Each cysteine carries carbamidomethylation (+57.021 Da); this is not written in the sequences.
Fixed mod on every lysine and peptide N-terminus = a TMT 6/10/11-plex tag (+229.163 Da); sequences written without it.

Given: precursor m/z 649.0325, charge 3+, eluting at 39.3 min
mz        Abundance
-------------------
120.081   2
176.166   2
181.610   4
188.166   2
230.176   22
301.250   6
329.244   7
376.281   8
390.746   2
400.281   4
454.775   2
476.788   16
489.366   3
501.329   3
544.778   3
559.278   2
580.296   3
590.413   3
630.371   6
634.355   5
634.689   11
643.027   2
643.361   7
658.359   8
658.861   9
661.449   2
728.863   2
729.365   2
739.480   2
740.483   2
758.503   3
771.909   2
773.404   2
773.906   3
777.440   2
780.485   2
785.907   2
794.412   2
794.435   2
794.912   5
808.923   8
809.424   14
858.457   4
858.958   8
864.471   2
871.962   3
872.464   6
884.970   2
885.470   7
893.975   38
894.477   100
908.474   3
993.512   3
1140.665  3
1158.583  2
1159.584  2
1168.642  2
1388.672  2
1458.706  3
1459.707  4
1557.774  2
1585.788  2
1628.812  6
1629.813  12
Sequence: no reliable match

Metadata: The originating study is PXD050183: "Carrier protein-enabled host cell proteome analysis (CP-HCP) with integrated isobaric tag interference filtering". The sample derives from Escherichia coli. Experimental condition: strain: DH5-alpha; material: cell lysate digest; medium: LB broth. The peptides come from proteins digested with trypsin. How were the spectra acquired? On Orbitrap Fusion, using HCD.